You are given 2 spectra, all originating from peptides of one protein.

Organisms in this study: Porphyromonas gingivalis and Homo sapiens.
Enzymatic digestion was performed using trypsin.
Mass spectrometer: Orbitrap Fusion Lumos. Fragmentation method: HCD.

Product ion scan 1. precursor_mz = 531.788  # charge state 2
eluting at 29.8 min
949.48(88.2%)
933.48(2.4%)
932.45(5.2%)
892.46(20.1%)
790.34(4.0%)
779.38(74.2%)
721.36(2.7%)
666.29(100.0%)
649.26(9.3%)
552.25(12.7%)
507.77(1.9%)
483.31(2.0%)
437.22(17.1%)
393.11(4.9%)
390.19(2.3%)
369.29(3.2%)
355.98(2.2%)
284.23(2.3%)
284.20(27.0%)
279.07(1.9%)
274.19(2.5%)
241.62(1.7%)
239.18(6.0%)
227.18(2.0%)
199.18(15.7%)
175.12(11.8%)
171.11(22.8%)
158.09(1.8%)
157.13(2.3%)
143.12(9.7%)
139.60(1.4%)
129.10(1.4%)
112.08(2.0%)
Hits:
  IGLINDM(diox)VR [highly likely]
Explained peaks:
949.48(88.2%) <y8+>
933.48(2.4%) <n/a>
932.45(5.2%) <y8-NH3+>
892.46(20.1%) <y7+>
790.34(4.0%) <n/a>
779.38(74.2%) <y6+>
721.36(2.7%) <n/a>
666.29(100.0%) <y5+>
649.26(9.3%) <y5-NH3+>
552.25(12.7%) <y4+>
507.77(1.9%) <n/a>
483.31(2.0%) <n/a>
437.22(17.1%) <y3+>
393.11(4.9%) <int NDM(diox)>
390.19(2.3%) <y6++>
369.29(3.2%) <n/a>
355.98(2.2%) <n/a>
284.23(2.3%) <n/a>
284.20(27.0%) <b3+>
279.07(1.9%) <int DM(diox)>
274.19(2.5%) <y2+>
241.62(1.7%) <n/a>
239.18(6.0%) <n/a>
227.18(2.0%) <int LI>
199.18(15.7%) <int LI-CO>
175.12(11.8%) <y1+>
171.11(22.8%) <b2+>
158.09(1.8%) <y1-NH3+>
157.13(2.3%) <n/a>
143.12(9.7%) <a2+>
139.60(1.4%) <n/a>
129.10(1.4%) <n/a>
112.08(2.0%) <n/a>

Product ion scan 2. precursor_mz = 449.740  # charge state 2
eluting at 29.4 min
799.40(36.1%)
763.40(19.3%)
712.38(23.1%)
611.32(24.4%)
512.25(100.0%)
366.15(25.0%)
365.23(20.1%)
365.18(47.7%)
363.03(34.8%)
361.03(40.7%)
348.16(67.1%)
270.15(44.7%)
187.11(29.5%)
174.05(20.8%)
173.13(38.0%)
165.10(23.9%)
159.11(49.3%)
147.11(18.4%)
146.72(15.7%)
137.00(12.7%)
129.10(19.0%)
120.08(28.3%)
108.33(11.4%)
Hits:
  VSTVFW(diox)K [highly likely]
Explained peaks:
799.40(36.1%) <y6+>
763.40(19.3%) <n/a>
712.38(23.1%) <n/a>
611.32(24.4%) <y4+>
512.25(100.0%) <y3+>
366.15(25.0%) <int FW(diox)>
365.23(20.1%) <n/a>
365.18(47.7%) <y2+>
363.03(34.8%) <n/a>
361.03(40.7%) <n/a>
348.16(67.1%) <y2-NH3+>
270.15(44.7%) <b3-H2O+>
187.11(29.5%) <b2+>
174.05(20.8%) <n/a>
173.13(38.0%) <n/a>
165.10(23.9%) <n/a>
159.11(49.3%) <a2+>
147.11(18.4%) <y1+>
146.72(15.7%) <n/a>
137.00(12.7%) <n/a>
129.10(19.0%) <y1-H2O+>
120.08(28.3%) <immonium F>
108.33(11.4%) <n/a>

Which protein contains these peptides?
Eukaryotic translation initiation factor 3 subunit A (EIF3A, Q14152, Homo sapiens).

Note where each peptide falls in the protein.
VSTVFWK (279-285), IGLINDMVR (368-376).

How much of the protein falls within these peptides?
Coverage = 16/1382 residues = 1%.